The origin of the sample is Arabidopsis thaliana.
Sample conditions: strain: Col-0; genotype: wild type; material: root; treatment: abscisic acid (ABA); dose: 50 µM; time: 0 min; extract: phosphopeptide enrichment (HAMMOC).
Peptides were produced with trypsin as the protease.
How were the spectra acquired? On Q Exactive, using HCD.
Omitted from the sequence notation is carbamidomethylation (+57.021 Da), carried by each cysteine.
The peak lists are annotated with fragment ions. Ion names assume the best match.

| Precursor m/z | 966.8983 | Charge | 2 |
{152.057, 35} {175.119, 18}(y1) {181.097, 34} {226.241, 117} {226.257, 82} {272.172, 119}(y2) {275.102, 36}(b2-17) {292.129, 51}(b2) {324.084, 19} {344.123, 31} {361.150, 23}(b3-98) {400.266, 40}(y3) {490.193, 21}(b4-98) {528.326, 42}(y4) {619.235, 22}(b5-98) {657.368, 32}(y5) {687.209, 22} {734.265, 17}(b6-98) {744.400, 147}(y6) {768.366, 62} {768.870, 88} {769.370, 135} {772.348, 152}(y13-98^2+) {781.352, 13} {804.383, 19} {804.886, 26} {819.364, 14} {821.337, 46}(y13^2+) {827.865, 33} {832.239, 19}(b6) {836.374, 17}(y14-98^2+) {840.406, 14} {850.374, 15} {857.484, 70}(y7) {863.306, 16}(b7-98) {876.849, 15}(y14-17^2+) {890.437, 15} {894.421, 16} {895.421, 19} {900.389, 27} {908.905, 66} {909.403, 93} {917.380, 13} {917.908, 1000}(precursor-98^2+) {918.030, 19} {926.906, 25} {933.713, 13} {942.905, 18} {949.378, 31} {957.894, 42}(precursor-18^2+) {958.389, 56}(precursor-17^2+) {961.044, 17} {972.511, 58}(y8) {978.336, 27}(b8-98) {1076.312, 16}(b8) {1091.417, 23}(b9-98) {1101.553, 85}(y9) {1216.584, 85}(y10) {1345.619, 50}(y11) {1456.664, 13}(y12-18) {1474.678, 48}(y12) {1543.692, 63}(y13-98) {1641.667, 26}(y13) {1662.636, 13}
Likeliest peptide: YQS[+79.9663]EEDEDISEQKPR (0.99)
Modified residues: phosphorylation on S3
Elemental formula: C76H118N21O36P
Calculated mass: 1931.7786 Da
Error: +1.8 ppm
Cleavages seen: 13 of 14
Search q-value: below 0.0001
Measured neutral mass: 1931.782 Da
Residues whose order the peaks leave open: Y1-Q2